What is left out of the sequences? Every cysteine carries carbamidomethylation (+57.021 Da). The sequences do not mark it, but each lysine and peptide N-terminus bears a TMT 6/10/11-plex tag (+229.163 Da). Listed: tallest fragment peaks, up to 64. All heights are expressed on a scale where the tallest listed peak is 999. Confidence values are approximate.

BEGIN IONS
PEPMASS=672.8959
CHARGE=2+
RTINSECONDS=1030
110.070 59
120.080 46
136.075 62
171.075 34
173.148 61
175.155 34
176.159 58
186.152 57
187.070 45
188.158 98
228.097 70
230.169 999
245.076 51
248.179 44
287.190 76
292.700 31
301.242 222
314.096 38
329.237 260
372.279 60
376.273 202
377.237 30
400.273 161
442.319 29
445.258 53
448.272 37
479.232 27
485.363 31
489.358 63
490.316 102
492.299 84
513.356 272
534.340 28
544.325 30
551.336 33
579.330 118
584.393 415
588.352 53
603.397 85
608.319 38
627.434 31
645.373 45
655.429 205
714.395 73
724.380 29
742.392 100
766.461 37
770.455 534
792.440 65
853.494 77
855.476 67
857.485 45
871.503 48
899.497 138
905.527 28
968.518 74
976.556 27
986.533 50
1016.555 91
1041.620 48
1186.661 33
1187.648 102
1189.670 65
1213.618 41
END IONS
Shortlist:
  VYSYLNK - very high, 99%
Error: -6.1 ppm
Explained intensity: 42%
Neutral mass: 1343.777 Da
Stretches of unproven order: none
Assignments: 136.075 immonium Y; 230.169 intact tag; 301.242 a1; 329.237 b1; 376.273 y1; 490.316 y2; 492.299 b2; 551.336 a3; 579.330 b3; 603.397 y3; 714.395 a4; 724.380 b4-H2O; 742.392 b4; 766.461 y4; 853.494 y5; 855.476 b5; 1016.555 y6

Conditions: The enzyme used for digestion was trypsin. The fragmentation method was HCD.